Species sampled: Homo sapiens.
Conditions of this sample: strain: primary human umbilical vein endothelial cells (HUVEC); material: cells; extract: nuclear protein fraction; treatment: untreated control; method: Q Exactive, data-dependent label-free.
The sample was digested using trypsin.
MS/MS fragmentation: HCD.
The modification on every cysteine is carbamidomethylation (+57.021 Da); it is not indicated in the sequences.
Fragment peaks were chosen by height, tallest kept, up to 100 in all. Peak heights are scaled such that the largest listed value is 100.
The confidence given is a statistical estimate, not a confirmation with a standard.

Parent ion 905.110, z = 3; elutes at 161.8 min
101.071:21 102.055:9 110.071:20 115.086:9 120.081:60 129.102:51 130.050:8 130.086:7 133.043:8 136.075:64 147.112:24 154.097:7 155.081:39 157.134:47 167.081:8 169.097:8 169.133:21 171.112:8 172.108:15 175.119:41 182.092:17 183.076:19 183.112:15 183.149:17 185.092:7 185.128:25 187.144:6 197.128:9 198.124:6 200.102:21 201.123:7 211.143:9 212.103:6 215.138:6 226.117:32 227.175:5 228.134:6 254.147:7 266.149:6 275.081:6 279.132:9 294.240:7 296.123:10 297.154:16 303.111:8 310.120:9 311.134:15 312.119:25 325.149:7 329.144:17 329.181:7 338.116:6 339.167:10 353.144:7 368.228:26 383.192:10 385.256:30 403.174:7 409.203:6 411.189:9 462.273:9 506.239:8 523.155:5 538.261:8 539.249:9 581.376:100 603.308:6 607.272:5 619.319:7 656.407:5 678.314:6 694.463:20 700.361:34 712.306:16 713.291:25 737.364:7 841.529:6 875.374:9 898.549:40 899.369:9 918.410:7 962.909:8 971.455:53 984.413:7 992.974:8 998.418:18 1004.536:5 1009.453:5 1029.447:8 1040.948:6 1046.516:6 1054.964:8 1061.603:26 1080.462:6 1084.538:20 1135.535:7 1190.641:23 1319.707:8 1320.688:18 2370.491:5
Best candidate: QAEVQMYVCNK[+43.0058]EEYGFLPVPLR 0.99
Mods: carbamylation on K11 | Chemical formula: C121H185N31O36S2 | Monoisotopic mass: 2712.3040 Da | Explained intensity: 46% | From protein: Procollagen galactosyltransferase 1 (COLGALT1, Q8NBJ5)
Fragment assignments: 101.071 a1+, 102.055 immonium E, 120.081 immonium F, 133.043 immonium C(cam), 136.075 immonium Y, 169.133 internal PV-CO, 172.108 a2+, 175.119 y1+, 182.092 b2-H2O+, 183.076 b2-NH3+, 183.149 internal LP-CO, 197.128 internal PV, 200.102 b2+, 211.143 internal LP, 228.134 internal VQ, 275.081 internal CN, 311.134 b3-H2O+, 312.119 b3-NH3+, 329.144 b3+, 368.228 y3-NH3+, 385.256 y3+, 411.189 b4-NH3+, 538.261 b5-H2O+, 539.249 b5-NH3+, 581.376 y5+, 694.463 y6+, 841.529 y7+, 898.549 y8+, 899.369 b14-H2O++, 1061.603 y9+, 1190.641 y10+, 1319.707 y11+